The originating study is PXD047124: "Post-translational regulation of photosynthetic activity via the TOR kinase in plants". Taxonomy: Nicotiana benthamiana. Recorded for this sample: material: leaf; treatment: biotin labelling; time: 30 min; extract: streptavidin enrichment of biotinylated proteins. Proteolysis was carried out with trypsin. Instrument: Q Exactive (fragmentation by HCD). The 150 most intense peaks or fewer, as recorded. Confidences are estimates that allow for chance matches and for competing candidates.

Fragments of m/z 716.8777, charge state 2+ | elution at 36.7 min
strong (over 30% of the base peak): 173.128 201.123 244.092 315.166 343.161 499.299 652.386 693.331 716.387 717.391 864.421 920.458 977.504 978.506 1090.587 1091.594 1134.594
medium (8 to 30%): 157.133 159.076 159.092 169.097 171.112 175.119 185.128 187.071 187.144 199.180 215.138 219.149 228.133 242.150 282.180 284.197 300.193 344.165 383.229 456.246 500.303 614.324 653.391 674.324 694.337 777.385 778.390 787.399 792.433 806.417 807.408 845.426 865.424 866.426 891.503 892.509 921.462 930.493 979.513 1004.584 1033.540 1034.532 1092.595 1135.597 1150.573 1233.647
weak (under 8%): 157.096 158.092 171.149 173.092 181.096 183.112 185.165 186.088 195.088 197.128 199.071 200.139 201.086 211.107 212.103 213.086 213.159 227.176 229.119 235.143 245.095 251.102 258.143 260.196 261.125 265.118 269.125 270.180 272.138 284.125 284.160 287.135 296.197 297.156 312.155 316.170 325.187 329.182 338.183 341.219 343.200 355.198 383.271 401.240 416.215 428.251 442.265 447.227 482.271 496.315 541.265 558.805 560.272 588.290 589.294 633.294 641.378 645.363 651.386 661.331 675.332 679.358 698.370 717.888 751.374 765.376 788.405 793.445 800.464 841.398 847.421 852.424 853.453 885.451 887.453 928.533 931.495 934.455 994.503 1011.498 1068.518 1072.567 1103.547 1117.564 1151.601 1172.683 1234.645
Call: DAGVILSYDPNLR
How sure: almost certain, 99%
Modifications: none
Monoisotopic mass: 1431.7358 Da
Error: +3.5 ppm
Neutral mass: 1431.741 Da
Assigned peaks:
  175.12 y1 +R
  499.30 y4 +PNL
  614.32 y5 +D
  777.39 y6 +Y
  864.42 y7 +S
  977.50 y8 +L
  1090.59 y9 +I
  187.07 b2 +DA
  244.09 b3 +G
  343.16 b4 +V
  456.25 b5 +I
  934.46 b9
  158.09 y1-NH3
  482.27 y4-NH3
  159.08 a2
  315.17 a4
  428.25 a5
  228.13 AGV internal
  270.18 GVI internal
  325.19 PNL internal
  341.22 AGVI internal
  245.10 b3 iso1
  316.17 a4 iso1
  344.17 b4 iso1
  500.30 y4 iso1
  778.39 y6 iso1
  865.42 y7 iso1
  866.43 y7 iso2
  978.51 y8 iso1
  979.51 y8 iso2
  1091.59 y9 iso1
  1092.60 y9 iso2